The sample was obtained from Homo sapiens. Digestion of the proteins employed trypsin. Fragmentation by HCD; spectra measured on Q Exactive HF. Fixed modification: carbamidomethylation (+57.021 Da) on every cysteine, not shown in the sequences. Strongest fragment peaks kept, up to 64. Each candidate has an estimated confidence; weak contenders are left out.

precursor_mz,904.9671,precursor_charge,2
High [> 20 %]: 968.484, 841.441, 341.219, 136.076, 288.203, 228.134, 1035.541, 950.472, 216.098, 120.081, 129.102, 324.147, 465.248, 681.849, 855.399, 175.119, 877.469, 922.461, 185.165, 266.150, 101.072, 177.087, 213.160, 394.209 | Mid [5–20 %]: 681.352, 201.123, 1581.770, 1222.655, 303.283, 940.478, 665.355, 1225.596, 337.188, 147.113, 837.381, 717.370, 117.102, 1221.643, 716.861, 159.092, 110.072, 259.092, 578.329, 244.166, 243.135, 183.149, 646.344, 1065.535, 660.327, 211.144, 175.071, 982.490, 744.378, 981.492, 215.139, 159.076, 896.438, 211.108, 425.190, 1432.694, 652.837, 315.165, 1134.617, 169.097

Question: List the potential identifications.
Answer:
#1 WHTLTSELPPAAGALSSA	0.99

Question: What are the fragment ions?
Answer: {"b8": 968.484, "y10": 841.441, "b8-18": 950.472, "b2": 324.147, "internal-PPAAGA": 465.248, "b13^2 isotope": 681.849, "b7": 855.399, "internal-PPA": 266.150, "y2": 177.087, "internal-PPAAG": 394.209, "b13^2": 681.352, "internal-PPAA": 337.188, "b7-18": 837.381, "b14^2": 716.861, "immonium W": 159.092, "immonium H": 110.072, "b9": 1065.535, "y9": 744.378, "y2-18": 159.076, "prec-17^2": 896.438, "b3": 425.190, "b14": 1432.694, "b12^2": 652.837}

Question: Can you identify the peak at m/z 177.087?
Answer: Assignment for m/z 177.087: y2, i.e. the last 2 residues (SA), charge 1+.

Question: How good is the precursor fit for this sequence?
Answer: Against the calculated m/z of 904.9625, the error is +5.1 ppm.